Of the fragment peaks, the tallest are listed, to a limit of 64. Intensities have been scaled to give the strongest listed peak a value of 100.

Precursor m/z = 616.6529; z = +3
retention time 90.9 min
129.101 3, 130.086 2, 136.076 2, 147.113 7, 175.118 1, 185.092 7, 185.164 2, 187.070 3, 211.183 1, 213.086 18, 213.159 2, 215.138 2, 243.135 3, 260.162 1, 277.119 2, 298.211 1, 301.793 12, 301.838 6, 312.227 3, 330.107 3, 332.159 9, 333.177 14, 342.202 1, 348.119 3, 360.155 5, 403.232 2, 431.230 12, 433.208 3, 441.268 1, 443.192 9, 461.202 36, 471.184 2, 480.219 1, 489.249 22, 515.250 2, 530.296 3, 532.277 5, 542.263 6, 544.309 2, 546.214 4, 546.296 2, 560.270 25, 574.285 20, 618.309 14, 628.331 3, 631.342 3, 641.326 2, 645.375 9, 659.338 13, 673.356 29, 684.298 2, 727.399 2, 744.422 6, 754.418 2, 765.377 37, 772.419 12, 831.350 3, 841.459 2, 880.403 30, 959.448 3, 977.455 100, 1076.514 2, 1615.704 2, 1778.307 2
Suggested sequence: IEW[+31.9898]LVVVPDFEGVGEK 90%
Calculated monoisotopic mass: 1846.9353 Da
Precursor mass error: +0.9 ppm
Share of listed intensity explained: 77%
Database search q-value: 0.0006
From protein: YCII-related domain-containing protein (SMACR_05525, A0A8S8ZXJ2)
Residues: 76-91
Taxon: Sordaria macrospora
Marked peaks:
129.101 3 y1-H2O, 130.086 2 y1-NH3, 136.076 2 unassigned, 147.113 7 y1, 175.118 1 unassigned, 185.092 7 internal-PD-CO, 185.164 2 internal-LV-CO, 187.070 3 internal-EG, 211.183 1 unassigned, 213.086 18 internal-PD, 213.159 2 internal-LV, 215.138 2 a2, 243.135 3 b2, 260.162 1 unassigned, 277.119 2 internal-FE, 298.211 1 internal-VVV, 301.793 12 unassigned, 301.838 6 unassigned, 312.227 3 internal-LVV, 330.107 3 internal-EW[+31.9898]-H2O, 332.159 9 internal-W[+31.9898]L, 333.177 14 y3, 342.202 1 unassigned, 348.119 3 internal-EW[+31.9898], 360.155 5 internal-PDF, 403.232 2 unassigned, 431.230 12 internal-W[+31.9898]LV, 433.208 3 a3, 441.268 1 unassigned, 443.192 9 b3-H2O, 461.202 36 b3, 471.184 2 unassigned, 480.219 1 unassigned, 489.249 22 unassigned, 515.250 2 unassigned, 530.296 3 internal-W[+31.9898]LVV, 532.277 5 unassigned, 542.263 6 unassigned, 544.309 2 unassigned, 546.214 4 unassigned, 546.296 2 unassigned, 560.270 25 internal-EW[+31.9898]LV, 574.285 20 b4, 618.309 14 y6, 628.331 3 unassigned, 631.342 3 unassigned, 641.326 2 unassigned, 645.375 9 unassigned, 659.338 13 unassigned, 673.356 29 b5, 684.298 2 unassigned, 727.399 2 unassigned, 744.422 6 unassigned, 754.418 2 b6-H2O, 765.377 37 y7, 772.419 12 b6, 831.350 3 unassigned, 841.459 2 unassigned, 880.403 30 y8, 959.448 3 y9-H2O, 977.455 100 y9, 1076.514 2 unassigned, 1615.704 2 unassigned, 1778.307 2 unassigned

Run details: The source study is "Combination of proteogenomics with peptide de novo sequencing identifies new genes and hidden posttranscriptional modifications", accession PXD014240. The sample was taken from Sordaria macrospora. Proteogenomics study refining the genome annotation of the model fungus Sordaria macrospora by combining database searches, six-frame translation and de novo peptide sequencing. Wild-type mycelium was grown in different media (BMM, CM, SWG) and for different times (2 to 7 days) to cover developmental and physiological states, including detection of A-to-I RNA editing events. The sample: strain: R19027 (wild type); genotype: wild type; genome: PRJNA391581; material: mycelium; time: 7 days; medium: BMM liquid medium; method: trypsin digestion, pH 8. Enzyme used for proteolysis: trypsin.